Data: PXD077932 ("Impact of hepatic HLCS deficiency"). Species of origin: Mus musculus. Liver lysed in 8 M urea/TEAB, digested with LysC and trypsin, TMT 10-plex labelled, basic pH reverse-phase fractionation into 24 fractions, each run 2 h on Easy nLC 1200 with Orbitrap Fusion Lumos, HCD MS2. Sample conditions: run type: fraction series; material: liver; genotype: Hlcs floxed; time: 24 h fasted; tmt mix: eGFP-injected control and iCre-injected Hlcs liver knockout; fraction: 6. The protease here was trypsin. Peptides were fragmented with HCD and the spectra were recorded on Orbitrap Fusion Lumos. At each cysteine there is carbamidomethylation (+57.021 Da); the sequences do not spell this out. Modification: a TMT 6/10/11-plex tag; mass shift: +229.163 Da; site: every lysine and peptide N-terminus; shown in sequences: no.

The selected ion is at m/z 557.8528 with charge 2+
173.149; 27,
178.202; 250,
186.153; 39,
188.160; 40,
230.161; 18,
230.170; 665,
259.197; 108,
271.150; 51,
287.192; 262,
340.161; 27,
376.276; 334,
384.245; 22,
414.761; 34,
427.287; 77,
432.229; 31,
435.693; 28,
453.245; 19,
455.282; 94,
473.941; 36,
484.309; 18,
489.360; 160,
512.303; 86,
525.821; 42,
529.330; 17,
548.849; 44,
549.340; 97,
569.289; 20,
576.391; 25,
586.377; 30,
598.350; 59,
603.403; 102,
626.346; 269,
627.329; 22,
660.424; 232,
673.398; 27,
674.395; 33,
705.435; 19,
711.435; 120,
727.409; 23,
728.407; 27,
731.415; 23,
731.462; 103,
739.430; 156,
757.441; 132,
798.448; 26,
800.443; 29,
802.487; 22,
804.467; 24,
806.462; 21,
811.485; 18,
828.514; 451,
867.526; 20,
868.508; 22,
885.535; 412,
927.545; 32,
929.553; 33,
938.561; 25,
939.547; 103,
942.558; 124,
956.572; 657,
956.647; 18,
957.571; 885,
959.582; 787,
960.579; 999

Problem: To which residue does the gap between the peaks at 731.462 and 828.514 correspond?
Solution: The peaks are 97.052 apart, matching proline (P) with residue mass 97.053.

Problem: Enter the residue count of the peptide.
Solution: It contains 7 residues.

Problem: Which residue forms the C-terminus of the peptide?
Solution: K = lysine.

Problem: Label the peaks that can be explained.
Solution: intact tag at 230.170; a1 at 259.197; b1 at 287.192; int PAGN at 340.161; y1 at 376.276; b2 at 384.245; y6++ at 414.761; a3 at 427.287; int PAGNL at 453.245; b3 at 455.282; a4 at 484.309; y2 at 489.360; b4 at 512.303; precursor-H2O++ at 548.849; precursor-NH3++ at 549.340; y3-NH3 at 586.377; a5 at 598.350; y3 at 603.403; b5 at 626.346; y4 at 660.424; a6 at 711.435; y5 at 731.462; b6 at 739.430; y6-NH3 at 811.485; y6 at 828.514

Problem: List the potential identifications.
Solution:
1. GPAGNLK 0.99

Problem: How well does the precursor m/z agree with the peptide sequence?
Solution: The error is -0.1 ppm, given a calculated m/z of 557.8529.

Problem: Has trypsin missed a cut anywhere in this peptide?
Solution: No, none.